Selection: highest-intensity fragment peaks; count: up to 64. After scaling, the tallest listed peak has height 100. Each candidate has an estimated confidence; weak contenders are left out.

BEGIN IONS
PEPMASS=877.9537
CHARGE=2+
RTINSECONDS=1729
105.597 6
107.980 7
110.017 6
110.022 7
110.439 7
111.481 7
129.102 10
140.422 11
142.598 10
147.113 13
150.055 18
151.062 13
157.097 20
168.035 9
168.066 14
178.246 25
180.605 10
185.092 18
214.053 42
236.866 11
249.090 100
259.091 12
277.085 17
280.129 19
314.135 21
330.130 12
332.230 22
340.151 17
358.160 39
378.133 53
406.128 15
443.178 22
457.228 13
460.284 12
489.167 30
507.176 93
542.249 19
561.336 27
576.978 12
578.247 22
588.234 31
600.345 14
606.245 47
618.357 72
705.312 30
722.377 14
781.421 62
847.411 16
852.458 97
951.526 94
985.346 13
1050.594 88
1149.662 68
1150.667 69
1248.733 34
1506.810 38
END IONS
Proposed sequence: TM[Oxidation]EEVVVVAYGTQK[Carbamidomethyl]K
Chance of being right: 90%
Modified residues: oxidation on M2 and carbamidomethylation on K14
Calculated monoisotopic mass: 1753.8920 Da
Error: +0.5 ppm
Bond coverage: 13 of 14
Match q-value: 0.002
Neutral mass: 1753.893 Da
Order not shown by the fragments: T1-M2
Explained peaks: 147.113 -> y1, 332.230 -> y2, 460.284 -> y3, 561.336 -> y4, 618.357 -> y5, 781.421 -> y6, 852.458 -> y7, 951.526 -> y8, 1050.594 -> y9, 1149.662 -> y10, 1248.733 -> y11, 1506.810 -> y13, 249.090 -> b2, 378.133 -> b3, 507.176 -> b4, 606.245 -> b5, 705.312 -> b6, 129.102 -> y1-18, 600.345 -> y5-18, 185.092 -> b2-64, 314.135 -> b3-64, 443.178 -> b4-64, 489.167 -> b4-18, 542.249 -> b5-64, 588.234 -> b5-18, 578.247 -> a5, 259.091 -> internal-EE, 277.085 -> internal-M[Oxidation]E, 340.151 -> internal-EEV-18, 358.160 -> internal-EEV, 406.128 -> internal-M[Oxidation]EE, 457.228 -> internal-EEVV, 1150.667 -> y10 13C

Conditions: organism=Prevotella intermedia ATCC 25611 = DSM 20706. The proteins were cleaved with trypsin. Mass spectrometer: Orbitrap Fusion Lumos.